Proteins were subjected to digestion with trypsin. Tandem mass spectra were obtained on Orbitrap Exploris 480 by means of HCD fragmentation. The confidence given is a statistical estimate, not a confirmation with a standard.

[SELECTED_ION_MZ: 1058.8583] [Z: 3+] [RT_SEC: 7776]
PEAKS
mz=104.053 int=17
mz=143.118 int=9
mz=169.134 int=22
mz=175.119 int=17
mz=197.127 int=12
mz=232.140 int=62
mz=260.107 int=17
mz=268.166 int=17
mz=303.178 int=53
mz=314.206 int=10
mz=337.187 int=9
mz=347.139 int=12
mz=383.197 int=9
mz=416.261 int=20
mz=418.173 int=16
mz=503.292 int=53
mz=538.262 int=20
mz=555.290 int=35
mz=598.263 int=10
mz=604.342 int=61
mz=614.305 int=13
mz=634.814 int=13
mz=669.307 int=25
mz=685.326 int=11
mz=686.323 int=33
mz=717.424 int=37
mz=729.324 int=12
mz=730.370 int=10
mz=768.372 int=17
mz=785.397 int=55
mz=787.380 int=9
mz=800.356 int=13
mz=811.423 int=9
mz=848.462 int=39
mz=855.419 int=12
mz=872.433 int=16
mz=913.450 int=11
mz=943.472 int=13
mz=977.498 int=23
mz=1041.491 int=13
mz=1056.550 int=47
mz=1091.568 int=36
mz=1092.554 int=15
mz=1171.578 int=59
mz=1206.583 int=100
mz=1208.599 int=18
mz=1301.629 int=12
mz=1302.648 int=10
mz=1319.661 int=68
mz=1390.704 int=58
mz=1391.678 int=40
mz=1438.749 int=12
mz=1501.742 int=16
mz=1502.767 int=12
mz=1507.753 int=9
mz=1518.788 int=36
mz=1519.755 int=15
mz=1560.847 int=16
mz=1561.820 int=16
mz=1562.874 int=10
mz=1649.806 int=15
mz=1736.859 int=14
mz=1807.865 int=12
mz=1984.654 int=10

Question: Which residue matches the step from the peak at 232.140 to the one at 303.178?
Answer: It works out to 71.038, which fits alanine (A) (residue mass 71.037).

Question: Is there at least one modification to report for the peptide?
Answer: None to report.

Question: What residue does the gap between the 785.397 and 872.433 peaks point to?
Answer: Taking the difference yields 87.036, in agreement with serine (S), residue mass 87.032.

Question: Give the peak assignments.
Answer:
* 1206.583 = y11
* 1319.661 = y12
* 232.140 = y2
* 604.342 = y6
* 1171.578 = b13
* 1390.704 = y13
* 785.397 = b9
* 503.292 = y5
* 303.178 = y3
* 1056.550 = b12
* 848.462 = y8
* 717.424 = y7
* 1091.568 = y10
* 1518.788 = y14
* 555.290 = b7
* 686.323 = b8
* 669.307 = b8-NH3
* 977.498 = y9
* 169.134 = internal PV-CO
* 538.262 = b7-NH3
* 416.261 = y4
* 268.166 = internal PVA
* 260.107 = internal MQ
* 104.053 = imm M
* 768.372 = b9-NH3
* 175.119 = y1
* 872.433 = b10
* 418.173 = internal ASMQ
* 1501.742 = y14-NH3
* 1649.806 = y15
* 1736.859 = y16
* 943.472 = b11
* 1438.749 = b16
* 347.139 = internal SMQ
* 1807.865 = y17
* 1301.629 = y12-H2O
* 197.127 = internal PV
* 855.419 = b10-NH3
* 1302.648 = y12-NH3
* 143.118 = a2
* 1507.753 = b17-H2O

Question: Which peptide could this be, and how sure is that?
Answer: AVGGGNVMVSAIDPVASMQAIDNEMLTSLAGR [near certain, 99%]

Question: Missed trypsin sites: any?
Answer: No, none.